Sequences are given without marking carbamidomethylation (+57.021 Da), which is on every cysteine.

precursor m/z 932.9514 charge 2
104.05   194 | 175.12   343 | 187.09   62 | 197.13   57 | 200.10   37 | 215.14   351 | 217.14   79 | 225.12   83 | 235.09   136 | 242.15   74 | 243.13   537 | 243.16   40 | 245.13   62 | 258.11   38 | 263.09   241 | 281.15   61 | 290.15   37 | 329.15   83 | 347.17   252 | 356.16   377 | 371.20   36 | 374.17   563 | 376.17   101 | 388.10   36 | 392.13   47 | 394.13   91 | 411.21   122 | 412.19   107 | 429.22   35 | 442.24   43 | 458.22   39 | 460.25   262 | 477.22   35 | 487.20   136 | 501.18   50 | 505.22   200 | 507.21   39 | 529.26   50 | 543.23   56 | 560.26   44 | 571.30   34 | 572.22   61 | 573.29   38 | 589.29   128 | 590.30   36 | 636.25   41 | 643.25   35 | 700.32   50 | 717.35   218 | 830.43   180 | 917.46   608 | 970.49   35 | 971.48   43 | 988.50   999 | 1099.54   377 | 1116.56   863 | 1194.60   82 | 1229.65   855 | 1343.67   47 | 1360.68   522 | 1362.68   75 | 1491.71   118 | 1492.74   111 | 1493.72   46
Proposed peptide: ELMMMLQASLQEIGDR, 0.99
Modifications: none
Formula: C77H133N21O26S3
Explained intensity: 86%
Backbone bonds with an ion: 14 of 15
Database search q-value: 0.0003
Peak assignments:
104.05   194 [M immonium] | 175.12   343 [y1] | 187.09   62 [?] | 197.13   57 [?] | 200.10   37 [internal-QA] | 215.14   351 [a2] | 217.14   79 [internal-LM-CO] | 225.12   83 [b2-H2O] | 235.09   136 [internal-MM-CO] | 242.15   74 [internal-LQ] | 243.13   537 [b2] | 243.16   40 [?] | 245.13   62 [internal-LM] | 258.11   38 [internal-QE] | 263.09   241 [internal-MM] | 281.15   61 [?] | 290.15   37 [y2] | 329.15   83 [?] | 347.17   252 [y3] | 356.16   377 [b3-H2O] | 371.20   36 [?] | 374.17   563 [b3] | 376.17   101 [internal-LMM] | 388.10   36 [?] | 392.13   47 [?] | 394.13   91 [internal-MMM] | 411.21   122 [?] | 412.19   107 [?] | 429.22   35 [?] | 442.24   43 [y4-H2O] | 458.22   39 [internal-SLQE] | 460.25   262 [y4] | 477.22   35 [a4] | 487.20   136 [b4-H2O] | 501.18   50 [?] | 505.22   200 [b4] | 507.21   39 [internal-LMMM] | 529.26   50 [?] | 543.23   56 [?] | 560.26   44 [?] | 571.30   34 [?] | 572.22   61 [?] | 573.29   38 [?] | 589.29   128 [y5] | 590.30   36 [?] | 636.25   41 [b5] | 643.25   35 [?] | 700.32   50 [y6-NH3] | 717.35   218 [y6] | 830.43   180 [y7] | 917.46   608 [y8] | 970.49   35 [y9-H2O] | 971.48   43 [y9-NH3] | 988.50   999 [y9] | 1099.54   377 [y10-NH3] | 1116.56   863 [y10] | 1194.60   82 [?] | 1229.65   855 [y11] | 1343.67   47 [y12-NH3] | 1360.68   522 [y12] | 1362.68   75 [?] | 1491.71   118 [?] | 1492.74   111 [?] | 1493.72   46 [?]

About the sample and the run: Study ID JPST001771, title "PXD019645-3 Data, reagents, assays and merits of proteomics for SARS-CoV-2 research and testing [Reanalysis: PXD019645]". Conditions of this sample: material: cells. Digestion of the proteins employed trypsin. The instrument was Orbitrap Fusion Lumos.